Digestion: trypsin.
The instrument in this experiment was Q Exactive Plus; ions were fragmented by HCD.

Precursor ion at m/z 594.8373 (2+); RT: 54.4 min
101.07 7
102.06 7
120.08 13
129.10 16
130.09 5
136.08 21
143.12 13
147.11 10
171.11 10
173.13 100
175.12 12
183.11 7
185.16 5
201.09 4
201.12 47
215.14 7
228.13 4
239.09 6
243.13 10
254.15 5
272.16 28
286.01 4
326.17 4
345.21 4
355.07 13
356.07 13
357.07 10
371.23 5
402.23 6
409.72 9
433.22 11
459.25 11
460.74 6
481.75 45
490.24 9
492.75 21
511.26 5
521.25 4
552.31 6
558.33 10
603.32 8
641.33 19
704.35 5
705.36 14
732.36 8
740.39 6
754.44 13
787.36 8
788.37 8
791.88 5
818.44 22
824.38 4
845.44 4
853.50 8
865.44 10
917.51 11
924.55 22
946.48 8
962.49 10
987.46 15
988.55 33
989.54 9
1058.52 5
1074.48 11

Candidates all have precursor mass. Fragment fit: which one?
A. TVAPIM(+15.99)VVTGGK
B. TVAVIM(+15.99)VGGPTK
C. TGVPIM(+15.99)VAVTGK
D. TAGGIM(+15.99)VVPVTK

Candidate B.

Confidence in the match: 99%
Peaks accounted for:
* 129.10 = y1-H2O
* 130.09 = y1-NH3
* 143.12 = VA-CO internal
* 147.11 = y1
* 171.11 = VA internal
* 173.13 = a2
* 183.11 = b2-H2O
* 201.12 = b2
* 254.15 = b3-H2O
* 272.16 = b3
* 345.21 = y3
* 371.23 = b4
* 402.23 = y4
* 409.72 = y8 2+
* 459.25 = y5
* 558.33 = y6
* 705.36 = y7
* 754.44 = y8-CH4SO
* 818.44 = y8
* 917.51 = y9
* 924.55 = y10-CH4SO
* 988.55 = y10